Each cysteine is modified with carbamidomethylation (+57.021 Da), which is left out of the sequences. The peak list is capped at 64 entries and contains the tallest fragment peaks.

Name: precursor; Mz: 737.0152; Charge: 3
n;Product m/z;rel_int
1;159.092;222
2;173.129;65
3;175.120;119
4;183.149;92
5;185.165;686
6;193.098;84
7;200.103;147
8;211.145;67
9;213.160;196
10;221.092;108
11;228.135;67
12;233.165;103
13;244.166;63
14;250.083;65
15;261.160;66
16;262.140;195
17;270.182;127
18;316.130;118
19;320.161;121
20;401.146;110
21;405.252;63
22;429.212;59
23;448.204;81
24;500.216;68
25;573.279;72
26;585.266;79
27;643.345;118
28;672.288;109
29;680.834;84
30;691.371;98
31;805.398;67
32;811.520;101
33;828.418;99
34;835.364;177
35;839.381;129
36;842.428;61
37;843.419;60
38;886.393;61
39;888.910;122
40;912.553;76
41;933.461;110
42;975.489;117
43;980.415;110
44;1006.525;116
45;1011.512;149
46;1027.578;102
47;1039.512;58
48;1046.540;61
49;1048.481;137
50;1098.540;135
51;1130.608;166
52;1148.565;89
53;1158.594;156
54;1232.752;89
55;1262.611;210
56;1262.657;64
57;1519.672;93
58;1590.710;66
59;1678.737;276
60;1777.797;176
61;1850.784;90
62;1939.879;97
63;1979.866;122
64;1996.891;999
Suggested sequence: LVGYVSAGTVEYLYSHADDK plus a sodium ion in place of a proton (+21.982 Da), site not determined, 90%
Source protein: Biotin carboxylase (SMACR_09567, A0A8S8ZG96) | Protein's organism: Sordaria macrospora
Ions assigned:
| m/z | ion |
|---|---|
| 185.165 | a2+ |
| 193.098 | GY-CO internal |
| 213.160 | b2+ |
| 221.092 | GY internal |
| 262.140 | y2+ |
| 270.182 | b3+ |
| 320.161 | VGY internal |
| 448.204 | y4+ |
| 585.266 | y5+ |
| 672.288 | y6+ |
| 835.364 | y7+ |
| 839.381 | y15++ |
| 888.910 | y16++ |
| 1048.481 | y19++ |
| 1098.540 | b11+ |
| 1519.672 | y13+ |
| 1590.710 | y14+ |
| 1939.879 | y17+ |
| 1979.866 | y18-NH3+ |
| 1996.891 | y18+ |

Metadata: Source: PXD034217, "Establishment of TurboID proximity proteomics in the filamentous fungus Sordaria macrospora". organism=Sordaria macrospora. Recorded for this sample: material: mycelium; medium: Sordaria Westergaard's medium with 50 nM biotin and 40 mg/L arginine; time: 4 days growth; treatment: biotin boost 10 µM, 30 min; extract: biotin affinity purification (Strep-Tactin). The sample was digested using trypsin. Spectra were acquired on Q Exactive HF. Fragment peaks have been charge-reduced to 1+ wherever their charge could be determined.